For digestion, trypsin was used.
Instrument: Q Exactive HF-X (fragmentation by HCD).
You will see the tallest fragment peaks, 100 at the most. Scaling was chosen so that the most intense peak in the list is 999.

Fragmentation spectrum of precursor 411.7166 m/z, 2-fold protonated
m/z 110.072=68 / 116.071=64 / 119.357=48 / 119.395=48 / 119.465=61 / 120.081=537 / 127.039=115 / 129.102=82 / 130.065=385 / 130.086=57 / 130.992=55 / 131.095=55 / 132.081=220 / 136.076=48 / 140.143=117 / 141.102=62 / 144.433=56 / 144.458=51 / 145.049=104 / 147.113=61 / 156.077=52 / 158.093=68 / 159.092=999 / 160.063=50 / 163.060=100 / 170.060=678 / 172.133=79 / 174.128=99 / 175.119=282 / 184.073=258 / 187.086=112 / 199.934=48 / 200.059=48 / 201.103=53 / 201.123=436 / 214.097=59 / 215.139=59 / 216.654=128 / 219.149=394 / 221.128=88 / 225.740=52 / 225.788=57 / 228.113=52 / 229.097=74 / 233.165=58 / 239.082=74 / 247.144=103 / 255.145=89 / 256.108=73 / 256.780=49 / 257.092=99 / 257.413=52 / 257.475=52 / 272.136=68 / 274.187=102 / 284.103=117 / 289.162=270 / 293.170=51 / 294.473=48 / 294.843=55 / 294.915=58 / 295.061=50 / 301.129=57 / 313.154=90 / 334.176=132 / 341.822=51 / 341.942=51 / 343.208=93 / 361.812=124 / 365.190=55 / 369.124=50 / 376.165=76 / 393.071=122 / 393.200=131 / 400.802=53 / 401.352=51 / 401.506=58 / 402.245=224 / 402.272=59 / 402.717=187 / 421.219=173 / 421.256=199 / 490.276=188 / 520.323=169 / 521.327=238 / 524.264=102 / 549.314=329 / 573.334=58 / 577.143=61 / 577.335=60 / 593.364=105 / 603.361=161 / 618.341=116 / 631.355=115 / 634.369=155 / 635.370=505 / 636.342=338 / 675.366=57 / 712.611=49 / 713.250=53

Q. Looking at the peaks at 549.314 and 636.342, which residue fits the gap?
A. The peaks are 87.028 apart, matching serine (S) with residue mass 87.032.

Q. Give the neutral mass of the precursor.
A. 821.419 Da = 2 × (m/z − 1.00728).

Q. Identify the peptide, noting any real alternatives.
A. WSFIGGR
P(correct): 99%

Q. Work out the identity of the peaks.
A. 175.119 -> y1; 289.162 -> y3; 402.245 -> y4; 549.314 -> y5; 636.342 -> y6; 158.093 -> y1-NH3; 272.136 -> y3-NH3; 618.341 -> y6-H2O; 256.108 -> b2-H2O; 120.081 -> immonium F; 159.092 -> immonium W

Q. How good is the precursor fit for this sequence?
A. m/z calculated: 411.7165. Resulting error: +0.3 ppm.

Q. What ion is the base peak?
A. m/z 159.092, ion immonium W, the immonium ion of tryptophan.

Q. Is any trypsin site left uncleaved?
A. None.

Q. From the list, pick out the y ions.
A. y1, y3, y4, y5 and y6.